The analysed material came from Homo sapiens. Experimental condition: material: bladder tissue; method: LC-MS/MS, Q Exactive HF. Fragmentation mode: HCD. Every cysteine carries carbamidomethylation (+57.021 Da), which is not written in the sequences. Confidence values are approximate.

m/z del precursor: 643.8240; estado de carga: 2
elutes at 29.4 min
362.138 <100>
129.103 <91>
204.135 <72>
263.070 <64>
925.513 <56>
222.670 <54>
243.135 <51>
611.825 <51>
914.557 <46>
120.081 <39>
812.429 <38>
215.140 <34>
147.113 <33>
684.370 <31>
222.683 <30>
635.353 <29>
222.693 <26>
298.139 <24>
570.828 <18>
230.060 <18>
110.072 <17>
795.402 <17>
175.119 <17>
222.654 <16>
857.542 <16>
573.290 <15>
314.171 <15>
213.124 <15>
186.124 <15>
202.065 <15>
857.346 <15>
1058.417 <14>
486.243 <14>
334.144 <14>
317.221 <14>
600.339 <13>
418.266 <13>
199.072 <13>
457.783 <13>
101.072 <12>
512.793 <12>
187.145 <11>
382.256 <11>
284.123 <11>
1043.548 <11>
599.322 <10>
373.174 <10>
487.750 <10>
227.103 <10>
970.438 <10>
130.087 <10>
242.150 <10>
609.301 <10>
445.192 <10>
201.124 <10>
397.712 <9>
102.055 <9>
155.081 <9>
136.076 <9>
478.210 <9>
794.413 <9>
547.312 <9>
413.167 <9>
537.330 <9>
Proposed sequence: M(ox)DVIQHETIGK
Estimated probability: 99%
Molecular formula: C54H91N15O19S | Theoretical neutral mass: 1285.6336 Da | Mass error: -0.1 ppm | Backbone bonds with an ion: 9 of 10 | Neutral mass: 1285.633 Da | Order taken from the database: M1-D2
Annotation: imm Q (101.072) | imm E (102.055) | imm H (110.072) | y1-H2O (129.103) | y1-NH3 (130.087) | y1 (147.113) | y2-H2O (186.124) | b2-CH4SO (199.072) | y2 (204.135) | b2 (263.070) | b3-CH4SO (298.139) | y3 (317.221) | a3 (334.144) | b3 (362.138) | y7-H2O 2+ (397.712) | y4 (418.266) | y9 2+ (512.793) | y5 (547.312) | parent-CH4SO 2+ (611.825) | y6 (684.370) | y7-H2O (794.413) | y7-NH3 (795.402) | y7 (812.429) | y8 (925.513) | b8 (970.438)